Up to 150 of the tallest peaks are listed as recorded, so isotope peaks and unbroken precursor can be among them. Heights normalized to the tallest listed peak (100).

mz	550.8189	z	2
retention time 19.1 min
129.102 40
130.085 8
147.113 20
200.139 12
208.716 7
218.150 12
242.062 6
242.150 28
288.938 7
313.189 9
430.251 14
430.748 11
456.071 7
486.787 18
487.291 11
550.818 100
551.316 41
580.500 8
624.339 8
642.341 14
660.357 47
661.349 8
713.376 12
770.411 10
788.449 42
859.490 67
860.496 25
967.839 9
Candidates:
* GAIAKAEELAK - 99%
Explained intensity: 89% | Bonds covered: 7 of 10 | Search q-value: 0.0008 | Source protein: Cysteine synthase (cysK, A0A4P9CC48) | Protein's organism: Eubacterium maltosivorans | Order not shown by the fragments: G1-A2, A6-E8
Peak assignments:
129.102 → y1-H2O
130.085 → y1-NH3
147.113 → y1
200.139 → y2-H2O
218.150 → y2
242.150 → b3
313.189 → b4
430.251 → y8++
430.748 → y8++ M+1
486.787 → y9++
487.291 → y9++ M+1
550.818 → precursor++
551.316 → precursor++ M+1
624.339 → b7-NH3
642.341 → y6-H2O
660.357 → y6
770.411 → b8
788.449 → y7
859.490 → y8
860.496 → y8 M+1

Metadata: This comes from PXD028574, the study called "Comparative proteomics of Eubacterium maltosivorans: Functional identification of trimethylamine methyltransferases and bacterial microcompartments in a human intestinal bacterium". This sample is of Eubacterium maltosivorans origin. Digested with trypsin. The instrument was Orbitrap Exploris 480, and the fragmentation method was HCD.